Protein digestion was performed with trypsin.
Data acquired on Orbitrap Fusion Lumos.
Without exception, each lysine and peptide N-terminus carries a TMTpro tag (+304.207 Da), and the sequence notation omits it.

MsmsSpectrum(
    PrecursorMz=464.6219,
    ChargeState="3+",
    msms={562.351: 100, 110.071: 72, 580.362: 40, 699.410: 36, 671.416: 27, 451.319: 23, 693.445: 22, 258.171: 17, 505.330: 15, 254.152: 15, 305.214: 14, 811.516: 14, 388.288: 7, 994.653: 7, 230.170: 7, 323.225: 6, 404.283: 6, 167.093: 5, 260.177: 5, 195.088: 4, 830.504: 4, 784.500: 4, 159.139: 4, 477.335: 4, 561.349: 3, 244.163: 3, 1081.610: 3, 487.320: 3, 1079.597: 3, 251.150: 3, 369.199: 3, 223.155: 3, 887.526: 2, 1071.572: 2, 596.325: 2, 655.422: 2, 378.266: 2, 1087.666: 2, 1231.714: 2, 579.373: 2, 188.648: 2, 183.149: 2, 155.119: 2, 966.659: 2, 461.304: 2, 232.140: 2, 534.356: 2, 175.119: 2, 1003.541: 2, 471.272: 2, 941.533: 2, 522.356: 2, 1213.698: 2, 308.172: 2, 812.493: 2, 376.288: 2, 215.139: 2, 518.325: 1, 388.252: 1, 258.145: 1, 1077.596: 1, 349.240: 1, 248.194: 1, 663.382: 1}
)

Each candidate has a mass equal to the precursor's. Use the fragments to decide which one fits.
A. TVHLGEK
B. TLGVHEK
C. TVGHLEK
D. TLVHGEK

Final answer: C, TVGHLEK. Ion matches (b and y): 7 for A, 5 for B, 11 for C and 5 for D.

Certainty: 99%
Labelled peaks:
110.071,imm H
167.093,internal GH-CO
195.088,internal GH
223.155,internal HL-CO
251.150,internal HL
305.214,cleaved tag
308.172,internal GHL
378.266,a1
451.319,y1
471.272,b6^2+
477.335,a2
487.320,b2-H2O
505.330,b2
534.356,a3
562.351,b3
580.362,y2
671.416,a4
693.445,y3
699.410,b4
784.500,a5
812.493,b5
830.504,y4
887.526,y5
941.533,b6